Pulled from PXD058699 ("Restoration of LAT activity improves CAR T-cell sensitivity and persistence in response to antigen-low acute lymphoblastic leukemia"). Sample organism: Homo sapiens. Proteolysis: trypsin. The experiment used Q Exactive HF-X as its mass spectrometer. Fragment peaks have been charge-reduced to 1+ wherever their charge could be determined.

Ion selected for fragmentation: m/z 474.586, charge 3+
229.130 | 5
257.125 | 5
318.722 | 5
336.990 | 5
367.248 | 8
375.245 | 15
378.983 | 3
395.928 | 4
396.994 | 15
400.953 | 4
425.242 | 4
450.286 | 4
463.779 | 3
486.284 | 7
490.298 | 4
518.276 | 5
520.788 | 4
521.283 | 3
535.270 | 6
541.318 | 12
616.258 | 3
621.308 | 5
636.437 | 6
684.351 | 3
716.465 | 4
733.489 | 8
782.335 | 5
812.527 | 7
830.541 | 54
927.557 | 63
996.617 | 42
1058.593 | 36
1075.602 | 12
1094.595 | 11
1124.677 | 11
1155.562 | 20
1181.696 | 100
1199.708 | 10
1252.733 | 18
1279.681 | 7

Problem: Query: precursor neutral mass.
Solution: From (m/z − 1.00728) × 3 we get 1420.736 Da.

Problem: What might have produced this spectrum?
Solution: AAGGAPS[Phospho]PPPPVR[Label:13C(6)]R[Label:13C(6)] (confident, 99%)

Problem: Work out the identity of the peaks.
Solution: 636.437 -> y5, 318.722 -> y5^2, 733.489 -> y6, 367.248 -> y6^2, 830.541 -> y7, 1094.595 -> y9, 1279.681 -> y12, 257.125 -> b4, 621.308 -> b13^2, 716.465 -> y6-17, 450.286 -> y8-98^2, 996.617 -> y9-98, 1124.677 -> y11-98, 1181.696 -> y12-98, 1252.733 -> y13-98, 229.130 -> a4

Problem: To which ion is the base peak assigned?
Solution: m/z 1181.696: y12-98, the last 12 residues (GGAPSPPPPVRR), charge 1+ after loss of phosphoric acid.

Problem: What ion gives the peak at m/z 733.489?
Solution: Ion: y6. m/z: 733.489. Corresponds to the last 6 residues (PPPVRR), charge 1+.

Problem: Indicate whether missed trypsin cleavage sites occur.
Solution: Missed cleavages: none.

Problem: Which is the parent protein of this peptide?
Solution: TBC1 domain family member 10B (TBC1D10B, Q4KMP7), residues 672 to 685.